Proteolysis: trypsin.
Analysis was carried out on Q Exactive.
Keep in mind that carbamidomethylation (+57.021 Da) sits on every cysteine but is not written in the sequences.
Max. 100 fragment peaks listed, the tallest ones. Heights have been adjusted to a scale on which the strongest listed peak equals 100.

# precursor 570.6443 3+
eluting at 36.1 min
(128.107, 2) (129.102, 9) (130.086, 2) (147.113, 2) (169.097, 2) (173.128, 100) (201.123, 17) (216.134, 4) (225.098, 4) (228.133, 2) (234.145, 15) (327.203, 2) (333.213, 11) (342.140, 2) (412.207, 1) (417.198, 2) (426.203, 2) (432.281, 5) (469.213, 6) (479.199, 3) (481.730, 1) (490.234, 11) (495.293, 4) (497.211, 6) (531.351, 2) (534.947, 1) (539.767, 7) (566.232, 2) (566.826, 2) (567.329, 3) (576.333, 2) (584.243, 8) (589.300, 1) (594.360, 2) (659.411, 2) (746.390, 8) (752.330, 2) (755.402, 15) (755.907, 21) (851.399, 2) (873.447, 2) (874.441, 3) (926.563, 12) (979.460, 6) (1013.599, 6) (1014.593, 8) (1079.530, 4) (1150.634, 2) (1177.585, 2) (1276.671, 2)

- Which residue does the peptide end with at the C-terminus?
  That is lysine (K).

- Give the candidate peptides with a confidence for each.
  SLSGGSAHSPAVQVVVSK 99%

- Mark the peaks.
  - y1-H2O, 129.102
- y1-NH3, 130.086
- y1, 147.113
- int(PA), 169.097
- a2, 173.128
- b2, 201.123
- y2-H2O, 216.134
- int(HS), 225.098
- int(VQ), 228.133
- y2, 234.145
- int(VQV), 327.203
- y3, 333.213
- y4, 432.281
- int(PAVQV), 495.293
- y5, 531.351
- y11-H2O++, 566.826
- int(PAVQVV), 594.360
- y6, 659.411
- y16-H2O++, 746.390
- y16++, 755.402
- y16++ iso1, 755.907
- y9, 926.563
- y10, 1013.599

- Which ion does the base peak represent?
  m/z 173.128 is a2: the first 2 residues (SL), charge 1+, minus CO.

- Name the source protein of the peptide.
  DNA-binding protein (A4S10_00137, A0A045J1W8), residues 65 to 82.

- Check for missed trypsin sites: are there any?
  Zero.

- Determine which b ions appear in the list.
  b2.